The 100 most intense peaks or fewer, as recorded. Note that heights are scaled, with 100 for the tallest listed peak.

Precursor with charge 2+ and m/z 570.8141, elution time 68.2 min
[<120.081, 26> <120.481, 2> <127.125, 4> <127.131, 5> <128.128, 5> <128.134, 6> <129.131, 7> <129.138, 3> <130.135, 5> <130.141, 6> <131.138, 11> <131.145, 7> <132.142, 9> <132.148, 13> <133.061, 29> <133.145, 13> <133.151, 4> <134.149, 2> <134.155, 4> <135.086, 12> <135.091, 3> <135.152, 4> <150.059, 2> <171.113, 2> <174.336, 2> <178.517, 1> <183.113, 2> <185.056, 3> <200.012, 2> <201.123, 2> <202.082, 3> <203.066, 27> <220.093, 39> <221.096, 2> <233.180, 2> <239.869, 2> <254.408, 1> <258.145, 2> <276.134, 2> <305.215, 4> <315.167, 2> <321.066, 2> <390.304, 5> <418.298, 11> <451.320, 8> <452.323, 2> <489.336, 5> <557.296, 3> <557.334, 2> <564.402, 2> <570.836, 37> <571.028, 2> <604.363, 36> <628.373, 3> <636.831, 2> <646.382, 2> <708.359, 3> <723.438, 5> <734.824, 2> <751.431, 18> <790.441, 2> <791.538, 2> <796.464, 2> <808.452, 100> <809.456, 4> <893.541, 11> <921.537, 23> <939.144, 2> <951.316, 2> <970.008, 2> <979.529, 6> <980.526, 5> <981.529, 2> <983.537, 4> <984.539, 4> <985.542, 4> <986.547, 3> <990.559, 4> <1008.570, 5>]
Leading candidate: [TMTpro]-IADFGLSN
Estimated confidence: almost certain, 99%
Modified residues: a TMTpro tag on the N-terminus; Mass error: -0.9 ppm; Bonds covered: 7 of 7; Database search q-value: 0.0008; Cleavage: one end was not made by the enzyme; Order not fixed by the main ion series: none
Annotation:
220.093 → y2
418.298 → b1
489.336 → b2
604.363 → b3
751.431 → b4
808.452 → b5
921.537 → b6
1008.570 → b7
202.082 → y2-H2O
203.066 → y2-NH3
315.167 → y3-H2O
790.441 → b5-H2O
990.559 → b7-H2O
390.304 → a1
723.438 → a4
893.541 → a6
171.113 → int GL
183.113 → int LS-H2O
201.123 → int LS
258.145 → int GLS
120.081 → Imm-F
305.215 → tag ion
127.125 → reporter ion
127.131 → reporter ion
128.128 → reporter ion
128.134 → reporter ion
129.131 → reporter ion
129.138 → reporter ion
130.135 → reporter ion
130.141 → reporter ion
131.138 → reporter ion
131.145 → reporter ion
132.142 → reporter ion
132.148 → reporter ion
133.145 → reporter ion
133.151 → reporter ion
134.149 → reporter ion
134.155 → reporter ion
135.152 → reporter ion
221.096 → y2 iso1
809.456 → b5 iso1

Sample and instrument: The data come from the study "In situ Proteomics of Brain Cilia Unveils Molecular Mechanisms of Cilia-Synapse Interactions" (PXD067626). This sample is of Mus musculus origin. Digestion: trypsin. The data were collected using HCD fragmentation.